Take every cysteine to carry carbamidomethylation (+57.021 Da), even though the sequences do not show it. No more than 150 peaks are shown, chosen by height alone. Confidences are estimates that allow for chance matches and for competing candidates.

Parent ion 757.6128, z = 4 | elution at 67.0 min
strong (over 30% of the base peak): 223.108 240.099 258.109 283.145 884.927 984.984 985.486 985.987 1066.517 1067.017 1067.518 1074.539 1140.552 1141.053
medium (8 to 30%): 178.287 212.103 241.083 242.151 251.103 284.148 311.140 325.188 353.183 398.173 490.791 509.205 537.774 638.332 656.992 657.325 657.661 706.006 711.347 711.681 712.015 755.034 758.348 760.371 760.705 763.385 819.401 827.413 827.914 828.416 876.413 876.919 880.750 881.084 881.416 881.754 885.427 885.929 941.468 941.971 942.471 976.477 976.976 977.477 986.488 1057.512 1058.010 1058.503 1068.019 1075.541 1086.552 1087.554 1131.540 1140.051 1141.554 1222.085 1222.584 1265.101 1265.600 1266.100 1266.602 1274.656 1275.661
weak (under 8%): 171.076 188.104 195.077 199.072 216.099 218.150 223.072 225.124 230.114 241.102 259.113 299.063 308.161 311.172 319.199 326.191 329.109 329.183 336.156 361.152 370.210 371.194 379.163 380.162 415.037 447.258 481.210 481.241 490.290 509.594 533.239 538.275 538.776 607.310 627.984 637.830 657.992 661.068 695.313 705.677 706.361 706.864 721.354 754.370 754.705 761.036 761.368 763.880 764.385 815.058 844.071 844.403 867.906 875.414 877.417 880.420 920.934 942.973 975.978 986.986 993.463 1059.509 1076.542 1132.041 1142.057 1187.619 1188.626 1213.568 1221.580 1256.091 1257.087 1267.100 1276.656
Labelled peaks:
m/z 985.486: y(17)++ 13C
m/z 1066.517: y(18)++
m/z 1067.017: y(18)++ 13C
m/z 984.984: y(17)++
m/z 1140.552: y(19)++ 13C
m/z 258.109: b(2)
m/z 240.099: b(2)-H2O
m/z 1074.539: y(9)
m/z 1067.518: y(18)++ 13C2
m/z 985.987: y(17)++ 13C2
m/z 223.108: internal SY-CO
m/z 884.927: y(15)++
m/z 283.145: internal YF-CO
m/z 1141.053: y(19)++ 13C2
m/z 760.705: y(19)+++ 13C
m/z 885.427: y(15)++ 13C
m/z 711.681: y(18)+++ 13C
m/z 1075.541: y(9) 13C
m/z 827.413: y(14)++
m/z 251.103: internal SY
m/z 242.151: internal QI
m/z 353.183: b(3)-H2O
m/z 1140.051: y(19)++
m/z 656.992: y(17)+++
m/z 827.914: y(14)++ 13C
m/z 1265.600: y(21)++ 13C
m/z 1266.100: y(21)++ 13C2
m/z 1068.019: y(18)++ 13C3
m/z 1058.503: y(18)-NH3++ 13C
m/z 986.488: y(17)++ 13C3
m/z 941.971: y(16)++ 13C
m/z 711.347: y(18)+++
m/z 311.140: internal YF
m/z 712.015: y(18)+++ 13C2
m/z 325.188: internal IPN
m/z 1274.656: y(11)
m/z 1058.010: y(18)-NH3++
m/z 941.468: y(16)++
m/z 657.325: y(17)+++ 13C
m/z 942.471: y(16)++ 13C2
m/z 241.083: b(2)-NH3
m/z 398.173: internal SYF
m/z 876.413: y(15)-NH3++
m/z 760.371: y(19)+++
m/z 1265.101: y(21)++
m/z 1222.584: y(20)++ 13C2
m/z 885.929: y(15)++ 13C2
m/z 976.477: y(17)-NH3++
m/z 657.661: y(17)+++ 13C2
m/z 976.976: y(17)-NH3++ 13C
m/z 1266.602: y(21)++ 13C3
m/z 977.477: y(17)-NH3++ 13C2
m/z 537.774: y(9)++
m/z 1222.085: y(20)++ 13C
m/z 1057.512: y(9)-NH3
m/z 763.385: y(13)++
m/z 828.416: y(14)++ 13C2
m/z 1131.540: y(19)-NH3++
m/z 876.919: y(15)-NH3++ 13C
m/z 212.103: internal PN
m/z 1141.554: y(19)++ 13C3
m/z 1275.661: y(11) 13C
m/z 284.148: internal YF-CO 13C
m/z 638.332: y(11)++ 13C
m/z 1076.542: y(9) 13C2
m/z 877.417: y(15)-NH3++ 13C2
m/z 361.152: internal QSY-H2O
m/z 761.368: y(19)+++ 13C3
m/z 216.099: internal QS
m/z 1132.041: y(19)-NH3++ 13C
m/z 975.978: y(17)-H2O++
m/z 379.163: internal QSY
m/z 371.194: b(3)
m/z 1221.580: y(20)++
m/z 637.830: y(11)++
m/z 447.258: y(4)
m/z 763.880: y(13)++ 13C
m/z 1187.619: y(10)
m/z 188.104: internal QS-CO
m/z 259.113: b(2) 13C
m/z 538.275: y(9)++ 13C
m/z 326.191: internal IPN 13C
m/z 380.162: internal SYF-H2O
m/z 218.150: y(2)
m/z 329.183: internal IQS
m/z 370.210: internal QIQ
m/z 764.385: y(13)++ 13C2
m/z 706.864: y(12)++ 13C
m/z 761.036: y(19)+++ 13C2
m/z 1256.091: y(21)-H2O++
m/z 706.361: y(12)++
m/z 1188.626: y(10) 13C
m/z 657.992: y(17)+++ 13C3
m/z 627.984: y(16)+++
m/z 230.114: a(2)
m/z 311.172: internal IQS-H2O
m/z 241.102: b(2)-H2O 13C
m/z 1276.656: y(11) 13C2
m/z 319.199: y(3)
m/z 942.973: y(16)++ 13C3
m/z 481.241: b(4)-H2O
m/z 538.776: y(9)++ 13C2
Putative IDs:
1. EQIQSYFYSLDQNHSIPNRMEQTAK [almost certain, 99%]
Modifications: none; Molecular formula: C131H199N37O44S; Precursor error: +0.9 ppm; Explained intensity: 84%; Backbone bonds with an ion: 18 of 24; Measured neutral mass: 3026.422 Da; Stretches of unproven order: E1-Q2, P17-E21, A24-K25

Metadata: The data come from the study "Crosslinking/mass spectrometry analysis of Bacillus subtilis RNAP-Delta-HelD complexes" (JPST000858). Conditions of this sample: organism: Bacillus subtilis; material: purified RNA polymerase complex; genotype: RNAP from helD and rpoE (delta) deletion strain; treatment: HelD added; extract: unfractionated digest (10%). The protease here was trypsin. Data were collected on Orbitrap Fusion Lumos.